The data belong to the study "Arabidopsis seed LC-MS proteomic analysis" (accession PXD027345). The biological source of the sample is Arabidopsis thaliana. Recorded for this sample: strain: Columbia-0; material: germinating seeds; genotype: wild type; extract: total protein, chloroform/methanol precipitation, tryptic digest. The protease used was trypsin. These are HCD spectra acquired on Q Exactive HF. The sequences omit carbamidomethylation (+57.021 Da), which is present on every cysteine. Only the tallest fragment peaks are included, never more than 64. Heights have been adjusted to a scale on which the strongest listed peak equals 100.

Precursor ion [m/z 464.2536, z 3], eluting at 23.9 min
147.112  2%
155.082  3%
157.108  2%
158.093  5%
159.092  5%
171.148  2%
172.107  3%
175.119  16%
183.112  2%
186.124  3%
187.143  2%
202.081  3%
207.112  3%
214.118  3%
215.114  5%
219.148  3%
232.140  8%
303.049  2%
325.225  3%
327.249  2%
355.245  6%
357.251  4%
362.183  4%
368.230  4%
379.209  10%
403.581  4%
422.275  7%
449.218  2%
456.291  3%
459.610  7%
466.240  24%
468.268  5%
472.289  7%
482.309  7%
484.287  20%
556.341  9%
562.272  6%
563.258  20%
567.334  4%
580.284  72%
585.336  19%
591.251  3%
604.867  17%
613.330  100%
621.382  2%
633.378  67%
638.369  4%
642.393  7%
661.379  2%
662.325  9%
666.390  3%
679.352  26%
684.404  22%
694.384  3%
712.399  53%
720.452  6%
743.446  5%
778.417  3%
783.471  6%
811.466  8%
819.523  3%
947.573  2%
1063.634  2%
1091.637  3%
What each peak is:
y1 +R: 175.119
y2 +G: 232.140
y3 +F: 379.209
y4 +S: 466.240
y5 +N: 580.284
y6 +V: 679.352
y7 +V: 778.417
b3 +RVV: 355.245
b4 +E: 484.287
b5 +E: 613.330
b6 +V: 712.399
b7 +V: 811.466
y1-H2O: 157.108
y1-NH3: 158.093
y2-NH3: 215.114
y3-NH3: 362.183
y4-NH3: 449.218
y5-H2O: 562.272
y5-NH3: 563.258
y6-NH3: 662.325
b6-H2O: 694.384
a3: 327.249
a4: 456.291
a5: 585.336
a6: 684.404
a7: 783.471
internal VN-CO: 186.124
internal NS: 202.081
internal VN: 214.118
Likeliest peptide: RVVEEVVNSFGR
Assignment confidence: 0.99
Modifications: none | Elemental formula: C60H99N19O19 | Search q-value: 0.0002